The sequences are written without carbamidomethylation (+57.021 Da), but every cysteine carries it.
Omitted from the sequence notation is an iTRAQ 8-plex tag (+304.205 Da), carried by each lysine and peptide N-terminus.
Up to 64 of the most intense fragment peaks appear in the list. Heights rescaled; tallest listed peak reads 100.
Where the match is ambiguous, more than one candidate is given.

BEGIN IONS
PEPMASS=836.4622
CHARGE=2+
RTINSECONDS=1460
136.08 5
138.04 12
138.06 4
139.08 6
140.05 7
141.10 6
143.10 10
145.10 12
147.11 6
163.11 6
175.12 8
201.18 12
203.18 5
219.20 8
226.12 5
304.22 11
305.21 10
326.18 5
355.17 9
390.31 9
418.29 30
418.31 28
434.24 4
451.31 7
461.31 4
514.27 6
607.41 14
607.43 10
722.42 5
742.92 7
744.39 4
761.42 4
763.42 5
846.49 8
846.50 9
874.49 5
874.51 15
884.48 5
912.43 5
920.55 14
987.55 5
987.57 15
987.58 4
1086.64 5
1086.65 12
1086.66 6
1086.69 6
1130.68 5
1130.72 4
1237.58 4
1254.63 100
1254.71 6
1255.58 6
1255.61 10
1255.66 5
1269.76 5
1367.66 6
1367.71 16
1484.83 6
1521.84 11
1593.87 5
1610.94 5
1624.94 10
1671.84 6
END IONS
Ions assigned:
175.12 y1
514.27 y5
884.48 y8
1254.63 y12
418.29 b1
326.18 y3-NH3
1237.58 y12-NH3
390.31 a1
Peptide: IPSGELWAGNPAR (good)
PTMs: only the fixed ones; Formula: C68[13C]7H118N21[15N]O21; Calculated mass: 1670.9047 Da; Error: +3.1 ppm; Matched intensity: 28%; Bonds covered: 4 of 12; Organism: Arachis hypogaea; Order not fixed by the main ion series: P2-E5, L6-A8, G9-A12

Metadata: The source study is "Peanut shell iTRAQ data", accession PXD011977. Source organism: Arachis hypogaea. Conditions of this sample: run type: fraction series; material: shell; extract: high-pH reversed-phase peptide fraction; itraq channels: mixed treatment conditions. Proteins were digested with trypsin. The peptides were measured on TripleTOF 5600.